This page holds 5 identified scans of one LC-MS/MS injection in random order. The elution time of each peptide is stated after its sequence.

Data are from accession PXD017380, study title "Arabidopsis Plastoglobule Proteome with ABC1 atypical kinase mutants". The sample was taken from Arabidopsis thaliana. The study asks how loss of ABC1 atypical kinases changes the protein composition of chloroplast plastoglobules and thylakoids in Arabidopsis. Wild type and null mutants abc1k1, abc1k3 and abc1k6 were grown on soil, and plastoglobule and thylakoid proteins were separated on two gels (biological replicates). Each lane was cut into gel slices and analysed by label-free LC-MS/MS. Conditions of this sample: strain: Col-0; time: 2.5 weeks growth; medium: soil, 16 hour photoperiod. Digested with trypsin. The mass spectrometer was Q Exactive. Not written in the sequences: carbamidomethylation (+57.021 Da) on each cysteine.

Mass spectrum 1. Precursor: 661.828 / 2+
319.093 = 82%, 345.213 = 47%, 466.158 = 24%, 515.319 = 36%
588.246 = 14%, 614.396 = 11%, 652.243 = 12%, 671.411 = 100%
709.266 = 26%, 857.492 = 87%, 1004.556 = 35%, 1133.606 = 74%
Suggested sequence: (ac)-M(ox)EFWGVAVTPK - 0.99
Ion assignments:
319.093 = 82% b2, 345.213 = 47% y3, 466.158 = 24% b3, 515.319 = 36% y5
588.246 = 14% b4-CH4SO, 614.396 = 11% y6, 652.243 = 12% b4, 671.411 = 100% y7
709.266 = 26% b5, 857.492 = 87% y8, 1004.556 = 35% y9, 1133.606 = 74% y10
RT: 45.0 min

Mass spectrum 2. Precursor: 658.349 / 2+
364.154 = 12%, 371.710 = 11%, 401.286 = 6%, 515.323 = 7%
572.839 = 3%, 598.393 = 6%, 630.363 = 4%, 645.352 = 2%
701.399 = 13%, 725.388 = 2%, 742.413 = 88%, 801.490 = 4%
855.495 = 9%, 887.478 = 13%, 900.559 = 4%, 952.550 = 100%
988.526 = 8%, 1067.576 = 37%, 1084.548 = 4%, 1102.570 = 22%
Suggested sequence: TFDPLPEDILR - 0.99
Ion assignments:
364.154 = 12% b3, 371.710 = 11% y6²⁺, 401.286 = 6% y3, 515.323 = 7% none
572.839 = 3% none, 598.393 = 6% none, 630.363 = 4% none, 645.352 = 2% none
701.399 = 13% none, 725.388 = 2% y6-NH3, 742.413 = 88% y6, 801.490 = 4% none
855.495 = 9% y7, 887.478 = 13% none, 900.559 = 4% none, 952.550 = 100% y8
988.526 = 8% none, 1067.576 = 37% y9, 1084.548 = 4% none, 1102.570 = 22% none
RT: 42.0 min

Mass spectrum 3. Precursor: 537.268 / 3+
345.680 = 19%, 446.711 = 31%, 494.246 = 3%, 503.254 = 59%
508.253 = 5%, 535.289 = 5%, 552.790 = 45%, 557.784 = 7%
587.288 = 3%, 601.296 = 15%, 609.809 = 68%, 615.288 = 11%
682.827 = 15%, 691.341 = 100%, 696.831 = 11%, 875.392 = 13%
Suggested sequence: EVYNVLSDEETRR - 0.99
Ion assignments:
345.680 = 19% y5²⁺, 446.711 = 31% y7²⁺, 494.246 = 3% y8-H2O²⁺, 503.254 = 59% y8²⁺
508.253 = 5% none, 535.289 = 5% none, 552.790 = 45% y9²⁺, 557.784 = 7% none
587.288 = 3% b5-H2O, 601.296 = 15% y10-NH3²⁺, 609.809 = 68% y10²⁺, 615.288 = 11% none
682.827 = 15% y11-NH3²⁺, 691.341 = 100% y11²⁺, 696.831 = 11% none, 875.392 = 13% y7-NH3
RT: 30.5 min

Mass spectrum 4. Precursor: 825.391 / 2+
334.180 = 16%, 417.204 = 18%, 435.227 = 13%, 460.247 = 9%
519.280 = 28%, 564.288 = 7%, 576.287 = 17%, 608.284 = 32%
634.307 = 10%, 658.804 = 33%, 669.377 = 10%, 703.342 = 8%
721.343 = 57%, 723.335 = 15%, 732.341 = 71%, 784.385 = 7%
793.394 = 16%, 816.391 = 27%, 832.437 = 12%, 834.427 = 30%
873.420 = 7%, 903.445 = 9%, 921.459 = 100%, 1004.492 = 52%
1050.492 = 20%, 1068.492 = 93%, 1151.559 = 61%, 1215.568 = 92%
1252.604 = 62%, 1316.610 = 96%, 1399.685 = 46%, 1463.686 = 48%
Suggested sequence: SVFTFM(ox)SLSDDEKK - 0.99
Ion assignments:
334.180 = 16% b3, 417.204 = 18% none, 435.227 = 13% b4, 460.247 = 9% none
519.280 = 28% y4, 564.288 = 7% b5-H2O, 576.287 = 17% y10-CH4SO²⁺, 608.284 = 32% y10²⁺
634.307 = 10% y5, 658.804 = 33% y11²⁺, 669.377 = 10% none, 703.342 = 8% none
721.343 = 57% y6, 723.335 = 15% y12-H2O²⁺, 732.341 = 71% y12²⁺, 784.385 = 7% none
793.394 = 16% prec-CH4SO²⁺, 816.391 = 27% prec-H2O²⁺, 832.437 = 12% none, 834.427 = 30% y7
873.420 = 7% none, 903.445 = 9% y8-H2O, 921.459 = 100% y8, 1004.492 = 52% y9-CH4SO
1050.492 = 20% y9-H2O, 1068.492 = 93% y9, 1151.559 = 61% y10-CH4SO, 1215.568 = 92% y10
1252.604 = 62% none, 1316.610 = 96% y11, 1399.685 = 46% y12-CH4SO, 1463.686 = 48% y12
RT: 34.8 min

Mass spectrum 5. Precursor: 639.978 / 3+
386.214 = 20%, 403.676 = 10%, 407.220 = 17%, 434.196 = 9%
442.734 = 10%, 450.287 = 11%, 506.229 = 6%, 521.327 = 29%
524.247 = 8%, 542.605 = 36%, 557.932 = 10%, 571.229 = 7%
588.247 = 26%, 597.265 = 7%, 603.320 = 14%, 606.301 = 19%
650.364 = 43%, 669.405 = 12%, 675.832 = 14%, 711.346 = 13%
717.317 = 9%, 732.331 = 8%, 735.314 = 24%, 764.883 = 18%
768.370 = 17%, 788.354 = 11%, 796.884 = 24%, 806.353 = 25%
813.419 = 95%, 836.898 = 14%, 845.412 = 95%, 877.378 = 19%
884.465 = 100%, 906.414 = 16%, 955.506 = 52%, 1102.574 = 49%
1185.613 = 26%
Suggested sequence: EVPGNATM(ox)FAAYEAFKR - 0.99
Ion assignments:
386.214 = 20% none, 403.676 = 10% none, 407.220 = 17% y6²⁺, 434.196 = 9% none
442.734 = 10% y7²⁺, 450.287 = 11% y3, 506.229 = 6% none, 521.327 = 29% y4
524.247 = 8% none, 542.605 = 36% none, 557.932 = 10% none, 571.229 = 7% none
588.247 = 26% int(PGNATM(ox)), 597.265 = 7% none, 603.320 = 14% none, 606.301 = 19% none
650.364 = 43% y5, 669.405 = 12% none, 675.832 = 14% y11²⁺, 711.346 = 13% y12²⁺
717.317 = 9% none, 732.331 = 8% none, 735.314 = 24% none, 764.883 = 18% y14-CH4SO²⁺
768.370 = 17% y13²⁺, 788.354 = 11% none, 796.884 = 24% y14²⁺, 806.353 = 25% none
813.419 = 95% y6, 836.898 = 14% y15-NH3²⁺, 845.412 = 95% y15²⁺, 877.378 = 19% none
884.465 = 100% y7, 906.414 = 16% none, 955.506 = 52% y8, 1102.574 = 49% y9
1185.613 = 26% y10-CH4SO
RT: 35.4 min